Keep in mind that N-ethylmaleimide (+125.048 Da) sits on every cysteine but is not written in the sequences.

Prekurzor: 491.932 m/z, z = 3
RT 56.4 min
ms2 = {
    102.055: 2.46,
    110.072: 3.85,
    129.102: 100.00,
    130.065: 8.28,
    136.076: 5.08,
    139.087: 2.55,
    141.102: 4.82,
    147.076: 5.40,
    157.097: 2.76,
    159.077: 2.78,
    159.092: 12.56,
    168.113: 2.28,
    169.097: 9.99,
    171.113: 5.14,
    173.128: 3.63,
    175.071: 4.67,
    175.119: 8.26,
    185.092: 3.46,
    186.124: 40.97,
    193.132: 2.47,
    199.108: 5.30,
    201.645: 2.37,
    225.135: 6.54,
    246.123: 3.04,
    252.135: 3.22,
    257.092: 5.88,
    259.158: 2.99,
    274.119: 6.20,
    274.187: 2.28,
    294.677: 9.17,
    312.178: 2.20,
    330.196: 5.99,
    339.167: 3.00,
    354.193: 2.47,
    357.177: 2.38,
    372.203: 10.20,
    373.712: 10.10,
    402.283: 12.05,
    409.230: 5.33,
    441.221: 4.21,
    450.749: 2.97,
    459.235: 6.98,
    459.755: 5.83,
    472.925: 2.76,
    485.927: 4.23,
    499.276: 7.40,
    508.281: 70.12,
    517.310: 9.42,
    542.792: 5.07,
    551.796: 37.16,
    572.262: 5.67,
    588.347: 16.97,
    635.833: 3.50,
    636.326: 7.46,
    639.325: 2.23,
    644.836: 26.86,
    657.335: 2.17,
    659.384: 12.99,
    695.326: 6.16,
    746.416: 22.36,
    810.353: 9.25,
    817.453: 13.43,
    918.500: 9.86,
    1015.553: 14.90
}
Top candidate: GKWSPTASAADKVR
Certainty: 99%
Matched intensity: 72% | Bond coverage: 13 of 13 | From protein: Staphylococcal nuclease domain-containing protein 1 (Tudor-SN, Q9W0S7) | Species: Drosophila melanogaster | Measured neutral mass: 1472.774 Da | Residues whose order the peaks leave open: none
Fragment matches:
int SP-CO 157.097
int AS 159.077
W immonium 159.092
b2-H2O 168.113
b2-NH3 169.097
int PT-CO 171.113
y1 175.119
int SP 185.092
b2 186.124
y3-NH3++ 193.132
int PT 199.108
y3++ 201.645
int WS-CO 246.123
y4++ 259.158
int WS 274.119
y2 274.187
y5++ 294.677
y6++ 330.196
b3-H2O 354.193
int SPTA 357.177
b3 372.203
y7++ 373.712
y3 402.283
y8++ 409.230
b4-H2O 441.221
y9-H2O++ 450.749
b4 459.235
y9++ 459.755
y13+++ 472.925
p-H2O+++ 485.927
y10-H2O++ 499.276
y10++ 508.281
y4 517.310
y11-H2O++ 542.792
y11++ 551.796
y5 588.347
y12-H2O++ 635.833
y12-NH3++ 636.326
b6-H2O 639.325
y12++ 644.836
b6 657.335
y6 659.384
y7 746.416
y8 817.453
y9 918.500
y10 1015.553

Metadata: Material from Drosophila melanogaster was analysed. The digest was prepared with trypsin. Spectra were acquired by HCD fragmentation; the instrument was Q Exactive Plus.